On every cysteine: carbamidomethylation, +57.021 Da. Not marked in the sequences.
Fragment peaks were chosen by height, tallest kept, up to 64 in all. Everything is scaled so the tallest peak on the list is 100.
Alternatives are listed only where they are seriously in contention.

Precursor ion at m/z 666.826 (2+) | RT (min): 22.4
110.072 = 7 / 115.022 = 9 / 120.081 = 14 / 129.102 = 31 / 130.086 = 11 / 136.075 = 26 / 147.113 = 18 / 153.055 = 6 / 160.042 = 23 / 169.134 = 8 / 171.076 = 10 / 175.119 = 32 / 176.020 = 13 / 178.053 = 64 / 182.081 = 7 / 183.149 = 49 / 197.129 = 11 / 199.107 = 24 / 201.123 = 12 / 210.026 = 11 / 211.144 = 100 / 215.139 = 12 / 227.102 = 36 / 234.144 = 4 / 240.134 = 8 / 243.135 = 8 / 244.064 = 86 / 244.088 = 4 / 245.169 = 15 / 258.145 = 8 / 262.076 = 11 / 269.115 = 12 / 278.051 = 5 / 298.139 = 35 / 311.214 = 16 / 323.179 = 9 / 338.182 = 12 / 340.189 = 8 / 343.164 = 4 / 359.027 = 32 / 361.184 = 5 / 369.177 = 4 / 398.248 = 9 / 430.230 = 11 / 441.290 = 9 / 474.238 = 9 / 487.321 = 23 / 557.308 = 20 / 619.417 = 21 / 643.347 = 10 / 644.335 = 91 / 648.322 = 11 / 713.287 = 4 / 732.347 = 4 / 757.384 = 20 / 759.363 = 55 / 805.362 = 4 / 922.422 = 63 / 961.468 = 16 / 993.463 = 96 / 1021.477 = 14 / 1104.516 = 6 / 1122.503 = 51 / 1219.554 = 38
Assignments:
* 175.12 = y1
* 361.18 = y3
* 557.31 = y5
* 644.34 = y6
* 759.36 = y7
* 922.42 = y8
* 993.46 = y9
* 1122.50 = y10
* 1219.55 = y11
* 211.14 = b2
* 340.19 = b3
* 183.15 = a2
* 169.13 = int(PV-CO)
* 197.13 = int(PV)
* 199.11 = int(PE-CO)
* 227.10 = int(PE)
* 298.14 = int(PEA)
* 136.08 = imm. Y
Proposed peptide: LPEAYDSPVGER (prob. 99%)
Modifications: none
Theoretical neutral mass: 1331.6357 Da
Explained intensity: 53%
Bond coverage: 9 of 11
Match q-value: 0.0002
Protein: ABC-type xenobiotic transporter (551167, A0A7M7GX13)
Position in protein: 581-592
Taxon: Apis mellifera
Neutral mass: 1331.637 Da
Residues the ladder does not order: P8-V9, G10-E11

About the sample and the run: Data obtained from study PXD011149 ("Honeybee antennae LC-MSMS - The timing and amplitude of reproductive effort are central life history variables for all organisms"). Sample organism: Apis mellifera. For digestion, trypsin was used. The experiment used Q Exactive as its mass spectrometer.